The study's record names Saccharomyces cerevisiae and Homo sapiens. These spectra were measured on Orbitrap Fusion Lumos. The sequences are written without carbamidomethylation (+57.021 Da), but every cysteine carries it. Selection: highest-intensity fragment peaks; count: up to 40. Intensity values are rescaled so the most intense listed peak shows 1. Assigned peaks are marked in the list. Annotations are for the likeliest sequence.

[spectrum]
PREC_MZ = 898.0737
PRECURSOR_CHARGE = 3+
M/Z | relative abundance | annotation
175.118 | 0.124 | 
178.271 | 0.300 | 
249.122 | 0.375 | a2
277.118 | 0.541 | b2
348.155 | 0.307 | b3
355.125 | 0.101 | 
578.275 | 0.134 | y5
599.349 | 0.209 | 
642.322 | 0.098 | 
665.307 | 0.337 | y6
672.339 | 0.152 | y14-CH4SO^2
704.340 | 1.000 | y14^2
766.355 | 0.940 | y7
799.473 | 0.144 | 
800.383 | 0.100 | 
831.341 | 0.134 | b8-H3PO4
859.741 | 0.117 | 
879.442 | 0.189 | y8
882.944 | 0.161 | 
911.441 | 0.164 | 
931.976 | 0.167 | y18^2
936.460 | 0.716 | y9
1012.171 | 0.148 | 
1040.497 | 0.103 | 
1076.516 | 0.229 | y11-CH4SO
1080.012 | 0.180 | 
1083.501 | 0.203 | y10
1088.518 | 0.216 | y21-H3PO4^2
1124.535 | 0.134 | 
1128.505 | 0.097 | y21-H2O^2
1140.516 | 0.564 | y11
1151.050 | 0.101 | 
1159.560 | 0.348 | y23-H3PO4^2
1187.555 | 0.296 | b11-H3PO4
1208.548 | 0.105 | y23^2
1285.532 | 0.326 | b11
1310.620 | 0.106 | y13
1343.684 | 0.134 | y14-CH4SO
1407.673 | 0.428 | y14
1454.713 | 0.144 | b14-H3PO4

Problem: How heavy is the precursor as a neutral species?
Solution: Mass (neutral) 2691.199 Da, computed as (m/z − 1.00728) × 3.

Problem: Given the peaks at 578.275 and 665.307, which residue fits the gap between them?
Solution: Taking the difference yields 87.032, in agreement with serine (S), residue mass 87.032.

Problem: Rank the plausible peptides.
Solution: FEAAES(ph)DVKVEPGLGM(ox)GITSSQSEK - 0.99

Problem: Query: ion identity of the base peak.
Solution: The ion observed at m/z 704.340 is y14^2. It represents the last 14 residues (PGLGMGITSSQSEK), charge 2+.

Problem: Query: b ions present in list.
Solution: b2, b3 and b11.

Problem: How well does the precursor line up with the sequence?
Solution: Compared with the calculated m/z (898.0735), the error amounts to +0.2 ppm.